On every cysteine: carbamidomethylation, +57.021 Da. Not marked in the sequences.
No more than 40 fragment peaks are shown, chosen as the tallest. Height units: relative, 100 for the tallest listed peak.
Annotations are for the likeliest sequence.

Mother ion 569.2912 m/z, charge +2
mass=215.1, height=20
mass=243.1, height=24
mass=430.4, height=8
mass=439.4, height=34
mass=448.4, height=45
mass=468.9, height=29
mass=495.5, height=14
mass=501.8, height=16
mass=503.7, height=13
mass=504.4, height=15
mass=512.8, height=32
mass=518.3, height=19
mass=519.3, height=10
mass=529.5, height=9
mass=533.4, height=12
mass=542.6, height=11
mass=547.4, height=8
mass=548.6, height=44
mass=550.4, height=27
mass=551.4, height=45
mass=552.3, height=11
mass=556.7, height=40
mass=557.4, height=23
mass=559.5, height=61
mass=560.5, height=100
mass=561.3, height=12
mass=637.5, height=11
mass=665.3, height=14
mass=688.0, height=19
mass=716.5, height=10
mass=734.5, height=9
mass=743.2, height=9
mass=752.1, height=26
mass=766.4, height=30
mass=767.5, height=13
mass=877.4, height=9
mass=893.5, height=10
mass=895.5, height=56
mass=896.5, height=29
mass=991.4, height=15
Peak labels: 518.3 y4, 665.3 y5, 766.4 y6, 895.5 y7, 448.4 y7(2+), 512.8 y8(2+), 243.1 b2, 991.4 b8, 877.4 y7-18, 439.4 y7-18(2+), 215.1 a2, 560.5 p-18(2+), 767.5 y6+i, 896.5 y7+i
Best candidate: LEETFNKEK
Probability correct: 0.99
Modified residues: none; Calculated monoisotopic mass: 1136.5714 Da; Bond coverage: 6 of 8; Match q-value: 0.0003

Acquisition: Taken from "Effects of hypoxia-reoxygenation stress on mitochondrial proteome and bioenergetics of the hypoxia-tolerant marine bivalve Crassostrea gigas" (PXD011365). This sample is of Magallana gigas origin. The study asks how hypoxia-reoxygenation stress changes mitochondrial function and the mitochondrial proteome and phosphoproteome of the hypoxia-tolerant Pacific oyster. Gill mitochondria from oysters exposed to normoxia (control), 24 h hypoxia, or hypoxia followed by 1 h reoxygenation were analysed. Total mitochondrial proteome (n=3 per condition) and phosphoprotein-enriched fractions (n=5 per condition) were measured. Sample conditions: material: gill mitochondria; extract: phosphoprotein-enriched mitochondrial proteins. The digest was prepared with trypsin. Low-resolution MS/MS; allow 0.5 m/z on fragment masses.